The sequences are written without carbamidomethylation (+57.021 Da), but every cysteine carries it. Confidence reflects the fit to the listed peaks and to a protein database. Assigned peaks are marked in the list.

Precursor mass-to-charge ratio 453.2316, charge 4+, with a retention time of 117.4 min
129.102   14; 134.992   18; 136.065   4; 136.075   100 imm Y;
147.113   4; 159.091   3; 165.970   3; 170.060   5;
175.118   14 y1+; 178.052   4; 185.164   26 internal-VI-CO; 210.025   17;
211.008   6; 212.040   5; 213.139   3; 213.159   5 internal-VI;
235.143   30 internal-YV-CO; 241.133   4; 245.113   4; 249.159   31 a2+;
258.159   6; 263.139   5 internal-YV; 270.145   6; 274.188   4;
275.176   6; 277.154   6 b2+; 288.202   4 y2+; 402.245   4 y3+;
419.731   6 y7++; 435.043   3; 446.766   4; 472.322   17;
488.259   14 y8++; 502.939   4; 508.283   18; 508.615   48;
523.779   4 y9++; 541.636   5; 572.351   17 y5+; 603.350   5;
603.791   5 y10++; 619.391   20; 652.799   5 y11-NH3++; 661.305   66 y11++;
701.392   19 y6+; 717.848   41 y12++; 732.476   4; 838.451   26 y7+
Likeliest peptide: LYVIDCAHHEGLNIR
Confidence: 99%
Intensity explained: 64% | Bond coverage: 12 of 14 | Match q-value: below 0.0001 | Protein match: Glycoprotein (DT376_03340, A0A367MFT9) | Residues: 50-64 | Taxon: Pseudomonas aeruginosa | Order not shown by the fragments: L1-Y2, G11-L12

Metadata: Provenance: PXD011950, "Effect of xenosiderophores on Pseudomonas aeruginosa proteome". The sample derives from Pseudomonas aeruginosa PAO1. The study asks how Pseudomonas aeruginosa changes its proteome when it senses siderophores made by other microbes (xenosiderophores). PAO1 was grown under iron starvation with or without different xenosiderophores, and cell lysates were analysed by shotgun proteomics in biological triplicates. Cells lysed by sonication; protein precipitated with ammonium acetate in methanol, reduced, alkylated and digested with trypsin; nanoLC-MS/MS on an EASY-nLC 1000 with a Q Exactive Plus, label-free shotgun proteomics. Recorded for this sample: strain: PAO1; material: cell lysate; medium: iron-starvation medium. Proteins were subjected to digestion with trypsin.